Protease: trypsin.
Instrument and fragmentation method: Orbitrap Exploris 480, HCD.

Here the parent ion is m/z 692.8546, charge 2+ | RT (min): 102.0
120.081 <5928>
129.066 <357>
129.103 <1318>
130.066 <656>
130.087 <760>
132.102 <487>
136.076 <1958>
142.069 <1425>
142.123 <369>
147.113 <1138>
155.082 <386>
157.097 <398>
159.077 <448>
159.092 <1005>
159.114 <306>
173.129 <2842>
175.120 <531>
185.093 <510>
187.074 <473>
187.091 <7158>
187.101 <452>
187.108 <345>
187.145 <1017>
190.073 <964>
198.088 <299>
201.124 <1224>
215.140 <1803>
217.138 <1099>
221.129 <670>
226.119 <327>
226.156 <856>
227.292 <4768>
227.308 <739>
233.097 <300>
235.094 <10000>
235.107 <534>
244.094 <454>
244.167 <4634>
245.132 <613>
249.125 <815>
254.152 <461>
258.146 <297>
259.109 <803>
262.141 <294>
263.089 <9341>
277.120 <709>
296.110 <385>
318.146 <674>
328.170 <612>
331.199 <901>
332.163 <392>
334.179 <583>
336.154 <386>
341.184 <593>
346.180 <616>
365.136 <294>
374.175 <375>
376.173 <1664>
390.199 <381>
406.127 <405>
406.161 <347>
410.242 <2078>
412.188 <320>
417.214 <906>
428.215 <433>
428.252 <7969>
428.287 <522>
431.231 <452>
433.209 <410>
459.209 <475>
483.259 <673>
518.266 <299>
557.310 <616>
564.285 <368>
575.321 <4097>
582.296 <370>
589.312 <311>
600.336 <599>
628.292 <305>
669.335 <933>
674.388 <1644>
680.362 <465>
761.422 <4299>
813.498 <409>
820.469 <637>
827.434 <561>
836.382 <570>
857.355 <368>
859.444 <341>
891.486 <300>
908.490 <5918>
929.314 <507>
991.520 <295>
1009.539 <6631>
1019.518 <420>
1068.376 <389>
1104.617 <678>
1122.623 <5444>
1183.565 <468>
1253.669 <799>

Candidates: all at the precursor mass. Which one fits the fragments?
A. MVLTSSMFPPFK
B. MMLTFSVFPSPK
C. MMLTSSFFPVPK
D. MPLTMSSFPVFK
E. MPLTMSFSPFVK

Candidate B.

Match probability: 99%
Labelled peaks:
  120.08 imm. F
  129.10 y(1)-H2O
  130.09 y(1)-NH3
  147.11 y(1)
  157.10 internal PS-CO
  159.11 internal SV-CO
  185.09 internal PS
  187.11 internal SV
  187.15 internal LT-CO
  215.14 internal LT
  217.14 internal ML-CO
  221.13 internal TF-CO
  226.16 y(2)-H2O
  235.09 a(2)
  235.11 internal FS
  244.17 y(2)
  245.13 internal ML
  249.13 internal TF
  263.09 b(2)
  318.15 internal TFS-H2O
  328.17 internal MLT-H2O
  331.20 y(3)
  332.16 internal FPS
  334.18 internal FSV
  336.15 internal TFS
  346.18 internal MLT
  376.17 b(3)
  410.24 y(4)-H2O
  428.25 y(4)
  431.23 internal SVFP
  459.21 b(4)-H2O
  557.31 y(5)-H2O
  575.32 y(5)
  674.39 y(6)
  761.42 y(7)
  908.49 y(8)
  991.52 y(9)-H2O
  1009.54 y(9)
  1104.62 y(10)-H2O
  1122.62 y(10)
  1253.67 y(11)